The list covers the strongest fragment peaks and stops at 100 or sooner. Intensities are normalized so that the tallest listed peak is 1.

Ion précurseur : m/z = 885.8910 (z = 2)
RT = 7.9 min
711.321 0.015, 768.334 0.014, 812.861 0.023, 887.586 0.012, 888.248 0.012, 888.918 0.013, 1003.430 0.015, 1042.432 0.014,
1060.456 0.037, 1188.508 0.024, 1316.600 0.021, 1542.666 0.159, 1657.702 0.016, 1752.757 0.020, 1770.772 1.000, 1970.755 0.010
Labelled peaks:
  1003.430 y_9
  1060.456 y_10
  1188.508 y_11
  1316.600 y_12
  1657.702 y_15
  711.321 b_6
  1042.432 y_10-H2O
  1770.772 p
Top hit: [+42.0106]-ADPEKQGPAESRAEDE, fairly high, 90%
Chemical formula: C71H111N21O32
Calculated monoisotopic mass: 1769.7704 Da
Precursor mass error: -1.7 ppm
Share of listed intensity explained: 81%
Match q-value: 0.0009
Source protein: Nucleosome assembly protein 1-like 5 (Nap1l5, Q9JJF0)
Order not shown by the fragments: D2-E4, P8-E16

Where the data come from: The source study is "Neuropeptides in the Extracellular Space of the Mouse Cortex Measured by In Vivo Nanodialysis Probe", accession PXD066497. Sample organism: Mus musculus. No protease digestion was performed before the peptides were measured. Instrument | timsTOF Pro.